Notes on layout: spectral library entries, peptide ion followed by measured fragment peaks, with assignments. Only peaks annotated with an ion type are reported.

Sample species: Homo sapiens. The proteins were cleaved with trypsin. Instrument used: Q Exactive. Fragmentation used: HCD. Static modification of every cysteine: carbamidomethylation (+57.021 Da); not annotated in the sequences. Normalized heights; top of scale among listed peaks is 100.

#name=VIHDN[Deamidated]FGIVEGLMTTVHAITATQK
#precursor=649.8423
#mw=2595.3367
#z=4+
mz 129.103 intensity 8 (y1-H2O)
mz 147.113 intensity 9 (y1)
mz 185.166 intensity 4 (a2)
mz 187.072 intensity 7 (int. EG)
mz 201.124 intensity 15 (int. TV)
mz 209.104 intensity 4 (int. HA)
mz 229.119 intensity 15 (int. VE)
mz 230.116 intensity 4 (int. TQ)
mz 253.094 intensity 7 (int. HD)
mz 257.161 intensity 5 (y2-H2O)
mz 258.145 intensity 9 (y2-NH3)
mz 275.171 intensity 7 (y2)
mz 282.146 intensity 4 (int. EGL-H2O)
mz 286.139 intensity 10 (int. VEG)
mz 300.155 intensity 8 (int. EGL)
mz 350.219 intensity 11 (b3)
mz 368.121 intensity 9 (int. HDN[Deamidated])
mz 376.220 intensity 11 (y3)
mz 403.201 intensity 4 (int. GLMT)
mz 435.243 intensity 16 (y8^2)
mz 447.258 intensity 6 (y4)
mz 484.779 intensity 4 (y9^2)
mz 535.304 intensity 6 (y10^2)
mz 548.306 intensity 16 (y5)
mz 562.263 intensity 4 (b5-H2O)
mz 580.272 intensity 9 (b5)
mz 585.829 intensity 25 (y11^2)
mz 661.391 intensity 12 (y6)
mz 707.889 intensity 6 (y13^2)
mz 727.331 intensity 8 (b6)
mz 727.895 intensity 4 (y14-NH3^2)
mz 732.426 intensity 24 (y7)
mz 736.401 intensity 31 (y14^2)
mz 756.371 intensity 8 (a7)
mz 784.364 intensity 100 (b7)
mz 791.920 intensity 10 (y15-H2O^2)
mz 792.419 intensity 13 (y15-NH3^2)
mz 800.921 intensity 18 (y15^2)
mz 801.423 intensity 20 (y15^2+i)
mz 850.459 intensity 9 (y16^2)
mz 869.477 intensity 45 (y8)
mz 897.448 intensity 74 (b8)
mz 968.551 intensity 10 (y9)
mz 996.511 intensity 10 (b9)
mz 1069.607 intensity 10 (y10)
mz 1170.646 intensity 14 (y11)
mz 1182.582 intensity 7 (b11)
mz 1301.698 intensity 5 (y12)
END
Reliability: 95%

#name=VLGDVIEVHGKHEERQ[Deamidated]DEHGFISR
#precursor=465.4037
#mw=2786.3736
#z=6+
mz 173.056 intensity 13 (int. GD)
mz 175.119 intensity 22 (y1)
mz 185.165 intensity 91 (a2)
mz 195.088 intensity 18 (int. HG)
mz 201.124 intensity 21 (int. IS)
mz 213.160 intensity 32 (b2)
mz 215.139 intensity 22 (int. IE-CO)
mz 237.135 intensity 18 (int. VH)
mz 243.134 intensity 26 (int. IE)
mz 262.151 intensity 17 (y2)
mz 267.109 intensity 10 (int. HE)
mz 272.125 intensity 23 (int. GDV)
mz 286.140 intensity 20 (int. LGD)
mz 348.165 intensity 10 (int. EVH-H2O)
mz 357.215 intensity 13 (a4)
mz 358.696 intensity 25 (y6^2)
mz 366.176 intensity 11 (int. EVH)
mz 375.236 intensity 35 (y3)
mz 385.209 intensity 25 (b4)
mz 414.212 intensity 19 (y7-H2O^2)
mz 423.217 intensity 21 (y7^2)
mz 458.886 intensity 18 (y11^3)
mz 522.306 intensity 27 (y4)
mz 547.587 intensity 28 (y13^3)
mz 579.327 intensity 100 (y5)
mz 609.292 intensity 59 (y15^3)
mz 654.978 intensity 97 (y16^3)
mz 687.825 intensity 18 (y11^2)
mz 688.000 intensity 40 (y17^3)
mz 716.388 intensity 14 (y6)
mz 731.016 intensity 40 (y18^3)
mz 752.344 intensity 18 (y12^2)
mz 768.709 intensity 21 (y19^3)
mz 769.043 intensity 33 (y19^3+i)
mz 820.875 intensity 37 (y13^2)
mz 845.427 intensity 28 (y7)
mz 884.924 intensity 10 (y14^2)
mz 913.434 intensity 49 (y15^2)
mz 981.967 intensity 11 (y16^2)
END
Reliability: 95%